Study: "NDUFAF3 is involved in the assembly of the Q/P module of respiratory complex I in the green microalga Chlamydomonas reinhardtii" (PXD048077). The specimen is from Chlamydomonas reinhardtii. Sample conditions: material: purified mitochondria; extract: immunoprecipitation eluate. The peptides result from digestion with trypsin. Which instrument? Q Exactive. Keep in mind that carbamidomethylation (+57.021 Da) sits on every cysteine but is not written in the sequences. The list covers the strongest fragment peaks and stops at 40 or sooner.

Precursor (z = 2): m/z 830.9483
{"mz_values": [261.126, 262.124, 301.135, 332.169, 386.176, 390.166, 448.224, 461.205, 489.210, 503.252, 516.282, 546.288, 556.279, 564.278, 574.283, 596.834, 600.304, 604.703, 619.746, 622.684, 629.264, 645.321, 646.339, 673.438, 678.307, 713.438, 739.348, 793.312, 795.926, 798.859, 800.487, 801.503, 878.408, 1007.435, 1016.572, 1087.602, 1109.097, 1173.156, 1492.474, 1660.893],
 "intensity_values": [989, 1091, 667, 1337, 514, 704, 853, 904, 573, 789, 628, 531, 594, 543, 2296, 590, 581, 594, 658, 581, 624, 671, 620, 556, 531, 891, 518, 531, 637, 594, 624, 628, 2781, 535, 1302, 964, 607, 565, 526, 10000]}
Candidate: APYELADTQTGILLR
P(correct): 90%
PTMs: none; Molecular formula: C74H121N19O24; Calculated mass: 1659.8832 Da; Matched intensity: 19%; Bond coverage: 4 of 14; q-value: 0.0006; Species: Chlamydomonas reinhardtii
Ions assigned:
ion	m/z
b5	574.283
y9	1016.572
y10	1087.602
b4	461.205
b6	645.321
y7	800.487
b5-H2O	556.279
a5	546.288